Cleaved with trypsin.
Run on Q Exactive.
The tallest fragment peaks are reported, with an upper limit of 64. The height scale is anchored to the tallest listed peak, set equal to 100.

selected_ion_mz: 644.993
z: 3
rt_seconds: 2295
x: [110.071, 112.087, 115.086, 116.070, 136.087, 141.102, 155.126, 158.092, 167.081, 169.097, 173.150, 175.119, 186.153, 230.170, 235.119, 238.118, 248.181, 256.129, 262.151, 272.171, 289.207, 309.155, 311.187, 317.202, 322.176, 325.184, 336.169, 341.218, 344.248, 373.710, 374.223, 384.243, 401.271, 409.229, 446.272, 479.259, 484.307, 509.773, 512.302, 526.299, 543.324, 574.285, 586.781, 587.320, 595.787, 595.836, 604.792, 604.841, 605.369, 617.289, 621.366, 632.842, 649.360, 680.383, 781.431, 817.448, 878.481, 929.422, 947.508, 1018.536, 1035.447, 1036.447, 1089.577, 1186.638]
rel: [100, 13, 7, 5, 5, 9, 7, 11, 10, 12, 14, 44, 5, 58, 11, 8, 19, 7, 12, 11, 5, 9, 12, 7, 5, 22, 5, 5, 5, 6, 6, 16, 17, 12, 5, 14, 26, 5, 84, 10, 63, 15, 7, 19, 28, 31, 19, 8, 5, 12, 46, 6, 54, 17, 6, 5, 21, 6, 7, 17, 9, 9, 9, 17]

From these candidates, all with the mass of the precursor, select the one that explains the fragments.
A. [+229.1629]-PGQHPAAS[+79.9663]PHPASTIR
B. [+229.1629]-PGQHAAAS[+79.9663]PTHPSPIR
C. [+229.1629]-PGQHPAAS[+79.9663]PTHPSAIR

The peptide is [+229.1629]-PGQHPAAS[+79.9663]PTHPSAIR (C). Ion types: b and y; matched: 10 for A, 5 for B and 13 for C.

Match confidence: 99%
Peak assignments: immonium H (110.071); immonium R-NH3 (112.087); int(PA-CO) (141.102); y1-NH3 (158.092); int(PA) (169.097); y1 (175.119); tag ion (230.170); int(HP) (235.119); int(PSA-H2O) (238.118); int(PSA) (256.129); b4 2+ (325.184); int(PTH) (336.169); b5 2+ (373.710); b2 (384.243); b6 2+ (409.229); y4 (446.272); b8-H3PO4 2+ (479.259); a3 (484.307); y10-H3PO4 2+ (509.773); b3 (512.302); y5-NH3 (526.299); y5 (543.324); a4 (621.366); b4 (649.360); y6 (680.383); y7 (781.431); b6 (817.448); y8 (878.481); y9-H3PO4 (947.508); y10-H3PO4 (1018.536); y11-H3PO4 (1089.577); y12-H3PO4 (1186.638)